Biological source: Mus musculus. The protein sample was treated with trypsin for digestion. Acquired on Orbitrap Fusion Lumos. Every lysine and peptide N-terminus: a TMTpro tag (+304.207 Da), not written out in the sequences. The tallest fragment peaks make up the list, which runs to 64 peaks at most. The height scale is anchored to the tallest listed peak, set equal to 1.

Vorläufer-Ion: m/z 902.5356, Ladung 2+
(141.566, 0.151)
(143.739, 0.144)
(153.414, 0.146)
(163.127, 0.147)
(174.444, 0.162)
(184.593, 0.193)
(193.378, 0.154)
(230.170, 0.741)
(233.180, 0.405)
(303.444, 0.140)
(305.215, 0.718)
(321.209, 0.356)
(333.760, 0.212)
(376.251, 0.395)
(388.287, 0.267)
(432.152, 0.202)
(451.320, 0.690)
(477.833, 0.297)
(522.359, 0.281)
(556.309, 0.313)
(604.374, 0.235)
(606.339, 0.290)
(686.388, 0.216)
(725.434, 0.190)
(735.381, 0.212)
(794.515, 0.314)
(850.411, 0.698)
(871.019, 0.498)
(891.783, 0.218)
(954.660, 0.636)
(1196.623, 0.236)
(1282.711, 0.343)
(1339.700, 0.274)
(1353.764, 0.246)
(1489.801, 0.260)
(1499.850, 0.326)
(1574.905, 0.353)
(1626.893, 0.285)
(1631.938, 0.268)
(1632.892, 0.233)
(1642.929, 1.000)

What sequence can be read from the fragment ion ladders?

With a charge of 2+, the precursor at m/z 902.5356 amounts to 1803.057 Da as a neutral molecule.

We read the y series from the C-terminus, starting from water plus a proton (19.018):
y1 451.320: +432.302 = K(+304.21)
y2 522.359: +71.039 = A
y3 954.660: +432.301 = K(+304.21)
From the final y ion to the whole peptide (MH+): 849.40 = a gap (residues unknown)

b ions, from the N-terminus, starting at a proton (1.007):
b1 376.251: +375.244 = A with the terminal +304.21
b3 606.339: +230.088 = a gap (could be E + T, in either order)
b4 735.381: +129.042 = E
b5 850.411: +115.030 = D
b6 1282.711: +432.300 = K(+304.21)
The gap from the last b ion to the whole peptide (MH+, less water) is 503.34, which corresponds to a gap (could be A + K(+304.21), in either order)

Sequence with mass gaps: A[gap 230.088]EDKAK.

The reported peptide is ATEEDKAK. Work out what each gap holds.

TE accounts for the 230.088 gap (calc. 230.090).
Its calculated mass is 1803.056 Da, and the precursor gives 1803.057.

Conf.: 99%
Peak identities:
ion	m/z
whole tag	305.215
b1	376.251
y1	451.320
y2	522.359
b3	606.339
b4	735.381
b5	850.411
y3	954.660
b6	1282.711